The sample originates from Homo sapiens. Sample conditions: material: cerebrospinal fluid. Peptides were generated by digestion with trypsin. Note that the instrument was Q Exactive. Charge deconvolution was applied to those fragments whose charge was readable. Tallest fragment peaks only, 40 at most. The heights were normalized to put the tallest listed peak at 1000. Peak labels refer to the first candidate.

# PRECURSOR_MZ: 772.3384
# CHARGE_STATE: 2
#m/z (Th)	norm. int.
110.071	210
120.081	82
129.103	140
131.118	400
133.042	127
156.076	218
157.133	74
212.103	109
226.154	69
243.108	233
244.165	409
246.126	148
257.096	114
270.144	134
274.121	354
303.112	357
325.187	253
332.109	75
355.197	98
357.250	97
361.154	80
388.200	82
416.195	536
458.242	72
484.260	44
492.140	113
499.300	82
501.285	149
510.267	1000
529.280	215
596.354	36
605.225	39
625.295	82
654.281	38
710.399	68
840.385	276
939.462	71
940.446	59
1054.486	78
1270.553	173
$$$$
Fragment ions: y1 156.076, y2 243.108, y5 510.267, y6 625.295, y8 840.385, y10 1054.486, y12 1270.553, b2 274.121, b3 361.154, b5 605.225, a2 246.126, internal-SED 332.109, internal-PGLS 355.197, internal-C[Carbamidomethyl]SED 492.140, imm H 110.071, imm C(cam) 133.042
Interpretation: LC[Carbamidomethyl]SEDVSQDPGLSH
Probability correct: 99%
Theoretical neutral mass: 1542.6620 Da | Mass error: +0.1 ppm | Explained intensity: 47% | Cleavages seen: 9 of 13 | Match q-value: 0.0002 | Taxon: Homo sapiens | Observed mass: 1542.662 Da | Specificity: one end was not made by the enzyme | Order taken from the database: L1-C2, S7-Q8, P10-L12